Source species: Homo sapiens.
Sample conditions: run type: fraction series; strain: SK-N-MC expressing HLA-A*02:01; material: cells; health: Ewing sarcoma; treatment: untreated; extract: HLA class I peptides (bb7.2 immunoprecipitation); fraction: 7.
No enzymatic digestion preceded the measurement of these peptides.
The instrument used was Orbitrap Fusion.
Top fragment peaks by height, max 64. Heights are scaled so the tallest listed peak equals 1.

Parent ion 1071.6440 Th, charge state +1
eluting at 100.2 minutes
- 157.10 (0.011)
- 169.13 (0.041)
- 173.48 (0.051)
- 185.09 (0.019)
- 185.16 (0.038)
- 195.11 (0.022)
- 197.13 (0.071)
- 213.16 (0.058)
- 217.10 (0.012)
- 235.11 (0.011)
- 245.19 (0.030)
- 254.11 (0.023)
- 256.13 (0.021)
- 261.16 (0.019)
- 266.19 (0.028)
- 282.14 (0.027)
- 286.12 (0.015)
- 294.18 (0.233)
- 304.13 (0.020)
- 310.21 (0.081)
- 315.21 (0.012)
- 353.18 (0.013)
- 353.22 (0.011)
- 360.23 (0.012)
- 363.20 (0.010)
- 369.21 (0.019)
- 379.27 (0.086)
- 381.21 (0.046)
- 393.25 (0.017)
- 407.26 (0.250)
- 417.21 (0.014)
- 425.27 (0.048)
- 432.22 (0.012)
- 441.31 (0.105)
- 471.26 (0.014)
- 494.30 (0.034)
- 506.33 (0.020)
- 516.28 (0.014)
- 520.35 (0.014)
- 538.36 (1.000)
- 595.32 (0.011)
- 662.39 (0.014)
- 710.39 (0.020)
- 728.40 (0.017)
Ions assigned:
m/z 245.19: y2
m/z 441.31: y4
m/z 538.36: y5
m/z 213.16: b2
m/z 360.23: b3
m/z 728.40: b7
m/z 516.28: b5-H2O
m/z 710.39: b7-H2O
m/z 185.16: a2
m/z 157.10: int. SP-CO
m/z 169.13: int. PV-CO
m/z 185.09: int. SP
m/z 195.11: int. PP
m/z 197.13: int. PV
m/z 217.10: int. FS-H2O
m/z 235.11: int. FS
m/z 261.16: int. LF
m/z 282.14: int. SPP
m/z 294.18: int. PPV
m/z 310.21: int. PVI
m/z 381.21: int. SPPV
m/z 407.26: int. PPVI
Sequence: VLFSSPPVIL, near certain
Mass error: -0.8 ppm | Explained intensity: 81% | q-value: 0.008